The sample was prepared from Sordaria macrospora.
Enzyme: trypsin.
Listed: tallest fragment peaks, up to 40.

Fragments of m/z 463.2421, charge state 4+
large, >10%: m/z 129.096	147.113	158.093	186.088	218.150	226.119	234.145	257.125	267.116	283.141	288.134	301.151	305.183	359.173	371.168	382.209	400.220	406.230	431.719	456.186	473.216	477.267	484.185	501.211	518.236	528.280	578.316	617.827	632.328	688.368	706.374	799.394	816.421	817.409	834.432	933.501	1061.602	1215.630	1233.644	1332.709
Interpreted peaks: y1 = 147.113; a2 = 158.093; b2 = 186.088; y2 = 234.145; b3 = 257.125; int GDK = 301.151; y3 = 305.183; b4 = 371.168; int VGDK = 400.220; y4 = 406.230; y5 = 477.267; b5-17 = 501.211; b5 = 518.236; y6 = 578.316; y7-17 = 632.328; y8-18 = 688.368; y8 = 706.374; y9-18 = 816.421; y9-17 = 817.409; y9 = 834.432; y10 = 933.501; y11 = 1061.602; y13-18 = 1215.630; y13 = 1233.644; y14 = 1332.709
Shortlist: {"NAANFVGDKVQGATATASK": "99%"}
Modified residues: none
Theoretical neutral mass: 1848.9330 Da
Mass error: +3.4 ppm
Explained intensity: 76%
Cleavages seen: 15 of 18
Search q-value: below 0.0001
Protein: Glucose-repressible protein (SMACR_02601, A0A8S9A659)
Observed mass: 1848.939 Da
Residues the ladder does not order: N1-A2, G7-D8, G12-A13